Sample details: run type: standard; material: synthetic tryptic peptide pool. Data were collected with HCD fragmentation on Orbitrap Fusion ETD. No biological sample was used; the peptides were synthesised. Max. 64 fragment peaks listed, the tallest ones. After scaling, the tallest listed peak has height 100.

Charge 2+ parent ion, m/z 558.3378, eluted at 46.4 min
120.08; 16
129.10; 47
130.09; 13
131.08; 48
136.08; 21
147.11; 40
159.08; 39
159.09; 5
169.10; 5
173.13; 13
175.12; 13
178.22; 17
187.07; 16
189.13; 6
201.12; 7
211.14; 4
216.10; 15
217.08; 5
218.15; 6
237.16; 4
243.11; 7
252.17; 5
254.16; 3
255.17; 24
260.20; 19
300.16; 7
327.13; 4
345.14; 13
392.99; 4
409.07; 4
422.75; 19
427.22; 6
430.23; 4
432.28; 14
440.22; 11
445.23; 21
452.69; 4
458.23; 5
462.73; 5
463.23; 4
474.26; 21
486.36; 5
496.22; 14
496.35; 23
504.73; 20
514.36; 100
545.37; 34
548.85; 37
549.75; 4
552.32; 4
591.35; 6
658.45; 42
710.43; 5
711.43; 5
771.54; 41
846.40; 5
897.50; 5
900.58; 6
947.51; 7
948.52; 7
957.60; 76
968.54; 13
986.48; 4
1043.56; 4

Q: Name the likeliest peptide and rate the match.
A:
1. SAGELLLTLAK - 0.99

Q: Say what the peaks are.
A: 129.10 (y1-H2O); 130.09 (y1-NH3); 131.08 (a2); 147.11 (y1); 159.08 (b2); 187.07 (internal GE); 201.12 (y2-NH3); 216.10 (b3); 218.15 (y2); 300.16 (internal GEL); 327.13 (b4-H2O); 345.14 (b4); 430.23 (a5); 432.28 (y4); 440.22 (b5-H2O); 458.23 (b5); 545.37 (y5); 658.45 (y6); 771.54 (y7); 900.58 (y8); 957.60 (y9)